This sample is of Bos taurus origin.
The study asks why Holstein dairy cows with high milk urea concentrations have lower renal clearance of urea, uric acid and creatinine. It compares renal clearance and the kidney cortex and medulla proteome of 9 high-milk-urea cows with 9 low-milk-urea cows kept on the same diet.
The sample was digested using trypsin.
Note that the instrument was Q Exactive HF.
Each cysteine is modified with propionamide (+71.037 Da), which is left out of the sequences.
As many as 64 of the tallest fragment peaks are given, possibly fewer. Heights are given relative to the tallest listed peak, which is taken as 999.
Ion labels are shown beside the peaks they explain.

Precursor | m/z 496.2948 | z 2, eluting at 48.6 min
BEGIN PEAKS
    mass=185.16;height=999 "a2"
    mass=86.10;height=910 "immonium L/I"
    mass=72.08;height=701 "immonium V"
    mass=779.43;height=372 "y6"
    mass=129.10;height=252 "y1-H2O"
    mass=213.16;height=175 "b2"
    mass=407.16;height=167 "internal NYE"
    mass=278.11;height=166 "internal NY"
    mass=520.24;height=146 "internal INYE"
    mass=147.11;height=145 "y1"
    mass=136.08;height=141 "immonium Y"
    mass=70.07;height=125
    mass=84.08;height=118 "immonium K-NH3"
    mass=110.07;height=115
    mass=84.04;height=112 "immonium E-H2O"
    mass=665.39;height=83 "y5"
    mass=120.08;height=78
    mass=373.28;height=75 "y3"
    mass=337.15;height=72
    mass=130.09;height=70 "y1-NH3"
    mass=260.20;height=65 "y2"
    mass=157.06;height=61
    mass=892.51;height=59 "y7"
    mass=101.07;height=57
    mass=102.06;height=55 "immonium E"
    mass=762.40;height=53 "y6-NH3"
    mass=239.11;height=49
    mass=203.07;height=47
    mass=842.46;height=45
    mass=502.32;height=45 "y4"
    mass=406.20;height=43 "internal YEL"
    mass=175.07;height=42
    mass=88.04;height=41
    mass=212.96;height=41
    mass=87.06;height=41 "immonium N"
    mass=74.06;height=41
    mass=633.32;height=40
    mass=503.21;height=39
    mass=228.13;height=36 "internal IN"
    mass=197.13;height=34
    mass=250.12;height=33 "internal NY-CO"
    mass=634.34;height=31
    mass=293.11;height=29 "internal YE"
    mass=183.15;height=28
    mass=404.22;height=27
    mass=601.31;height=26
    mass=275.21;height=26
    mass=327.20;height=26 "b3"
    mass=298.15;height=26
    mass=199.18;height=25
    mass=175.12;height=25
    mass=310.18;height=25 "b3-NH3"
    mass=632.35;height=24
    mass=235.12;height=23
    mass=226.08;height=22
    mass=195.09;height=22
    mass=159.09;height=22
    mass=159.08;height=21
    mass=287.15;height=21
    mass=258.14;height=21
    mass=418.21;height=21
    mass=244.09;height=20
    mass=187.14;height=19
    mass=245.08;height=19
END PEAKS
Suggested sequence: VINYELIK (confident, 99%)
Bond coverage: 7 of 7; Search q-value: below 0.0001; Source protein: long-chain-fatty-acid--CoA ligase (SLC27A2, F1MQP2)